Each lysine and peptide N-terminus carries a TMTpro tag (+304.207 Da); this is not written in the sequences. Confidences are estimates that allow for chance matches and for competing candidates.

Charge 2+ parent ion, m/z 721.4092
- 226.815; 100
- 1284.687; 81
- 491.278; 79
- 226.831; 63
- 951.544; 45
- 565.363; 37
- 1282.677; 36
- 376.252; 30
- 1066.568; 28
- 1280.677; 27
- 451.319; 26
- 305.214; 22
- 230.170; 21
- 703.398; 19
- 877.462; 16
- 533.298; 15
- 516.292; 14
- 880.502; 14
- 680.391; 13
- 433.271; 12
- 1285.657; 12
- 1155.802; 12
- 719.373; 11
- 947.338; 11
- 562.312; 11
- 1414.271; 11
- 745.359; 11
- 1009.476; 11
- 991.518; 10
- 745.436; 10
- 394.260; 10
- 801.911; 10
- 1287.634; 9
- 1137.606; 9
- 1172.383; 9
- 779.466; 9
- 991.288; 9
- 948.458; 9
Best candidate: AN(deam)ATVDNK, probability 0.99
Precursor error: -2.2 ppm | Share of listed intensity explained: 39% | Cleavages seen: 7 of 7 | From protein: Protein RecA (recA, P62212) | Residues the ladder does not order: none
Peaks accounted for:
- 226.815; 100 [none]
- 1284.687; 81 [none]
- 491.278; 79 [b2]
- 226.831; 63 [none]
- 951.544; 45 [y6]
- 565.363; 37 [y2]
- 1282.677; 36 [none]
- 376.252; 30 [b1]
- 1066.568; 28 [y7]
- 1280.677; 27 [none]
- 451.319; 26 [y1]
- 305.214; 22 [intact tag]
- 230.170; 21 [none]
- 703.398; 19 [none]
- 877.462; 16 [b6]
- 533.298; 15 [none]
- 516.292; 14 [none]
- 880.502; 14 [y5]
- 680.391; 13 [y3]
- 433.271; 12 [none]
- 1285.657; 12 [none]
- 1155.802; 12 [none]
- 719.373; 11 [none]
- 947.338; 11 [none]
- 562.312; 11 [b3]
- 1414.271; 11 [none]
- 745.359; 11 [none]
- 1009.476; 11 [none]
- 991.518; 10 [b7]
- 745.436; 10 [none]
- 394.260; 10 [none]
- 801.911; 10 [none]
- 1287.634; 9 [none]
- 1137.606; 9 [none]
- 1172.383; 9 [none]
- 779.466; 9 [y4]
- 991.288; 9 [none]
- 948.458; 9 [none]

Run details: The enzyme used for digestion was trypsin. The data come from Orbitrap Fusion Lumos.